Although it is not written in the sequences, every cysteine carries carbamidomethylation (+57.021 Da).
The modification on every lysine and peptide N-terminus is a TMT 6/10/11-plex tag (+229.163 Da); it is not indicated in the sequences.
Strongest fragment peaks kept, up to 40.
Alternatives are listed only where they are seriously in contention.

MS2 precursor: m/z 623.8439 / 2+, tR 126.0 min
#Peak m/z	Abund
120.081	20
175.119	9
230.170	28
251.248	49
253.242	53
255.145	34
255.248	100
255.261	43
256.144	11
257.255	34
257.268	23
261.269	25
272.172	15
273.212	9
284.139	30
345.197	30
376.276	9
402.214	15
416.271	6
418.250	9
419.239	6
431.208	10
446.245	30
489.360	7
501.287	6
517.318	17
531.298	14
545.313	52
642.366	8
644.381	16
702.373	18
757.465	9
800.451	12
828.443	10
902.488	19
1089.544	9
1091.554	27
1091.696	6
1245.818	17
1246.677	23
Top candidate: DTVPWFPR - 99%
Formula: C57[13C]4H88N13[15N]O14
Calculated mass: 1245.6709 Da
Precursor mass error: +1.9 ppm
Bonds covered: 7 of 7
Fragment ions: 120.08: Imm-F | 175.12: y1 | 230.17: tag ion | 255.15: y2-17 | 272.17: y2 | 345.20: b1 | 402.21: y3-17 | 418.25: a2 | 419.24: y3 | 431.21: internal PWF | 446.25: b2 | 517.32: a3 | 545.31: b3 | 642.37: b4 | 702.37: y5 | 800.45: a5 | 828.44: b5 | 902.49: y7 | 1246.68: precursor

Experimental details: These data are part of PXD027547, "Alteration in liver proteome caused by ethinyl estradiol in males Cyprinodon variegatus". The sample was sourced from Cyprinodon variegatus. Digestion enzyme: trypsin. Instrument for these spectra: LTQ Orbitrap Elite.